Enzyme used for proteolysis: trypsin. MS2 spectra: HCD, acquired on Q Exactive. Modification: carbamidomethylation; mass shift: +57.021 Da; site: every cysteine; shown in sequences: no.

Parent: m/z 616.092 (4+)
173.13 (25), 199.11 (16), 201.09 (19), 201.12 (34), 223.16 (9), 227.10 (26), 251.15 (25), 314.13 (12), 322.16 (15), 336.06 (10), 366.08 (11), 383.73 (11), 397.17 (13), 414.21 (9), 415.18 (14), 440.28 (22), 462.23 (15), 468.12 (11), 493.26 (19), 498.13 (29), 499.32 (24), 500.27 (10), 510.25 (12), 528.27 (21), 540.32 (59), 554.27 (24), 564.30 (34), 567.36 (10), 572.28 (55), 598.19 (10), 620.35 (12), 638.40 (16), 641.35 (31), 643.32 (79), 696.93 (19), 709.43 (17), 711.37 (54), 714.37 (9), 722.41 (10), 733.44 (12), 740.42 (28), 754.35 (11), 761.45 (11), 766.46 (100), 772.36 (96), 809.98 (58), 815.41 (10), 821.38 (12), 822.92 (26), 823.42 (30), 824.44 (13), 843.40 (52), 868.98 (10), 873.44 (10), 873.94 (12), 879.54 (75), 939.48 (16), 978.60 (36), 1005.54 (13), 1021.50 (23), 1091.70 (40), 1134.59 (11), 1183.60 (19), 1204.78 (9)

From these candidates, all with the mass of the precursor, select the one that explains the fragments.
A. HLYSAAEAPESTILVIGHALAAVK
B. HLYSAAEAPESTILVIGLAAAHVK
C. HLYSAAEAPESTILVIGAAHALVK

C, that is, HLYSAAEAPESTILVIGAAHALVK. Compare the matched b and y ions: 19 for A, 19 for B and 21 for C.

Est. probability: 0.99
Fragment ions: int. PE-CO (199.11), int. AE (201.09), a_2 (223.16), int. PE (227.10), b_2 (251.15), int. PES (314.13), b_6^2 (322.16), y_8^2 (383.73), b_3 (414.21), int. PEST (415.18), y_9^2 (440.28), int. PESTI (528.27), y_16^3 (540.32), b_5-H2O (554.27), y_5 (567.36), b_5 (572.28), y_6 (638.40), int. PESTIL (641.35), b_6 (643.32), y_14^2 (696.93), y_7 (709.43), b_7-H2O (754.35), y_15^2 (761.45), y_8 (766.46), b_7 (772.36), y_16^2 (809.98), a_8 (815.41), b_8 (843.40), y_9 (879.54), y_10 (978.60), y_11 (1091.70), y_12 (1204.78)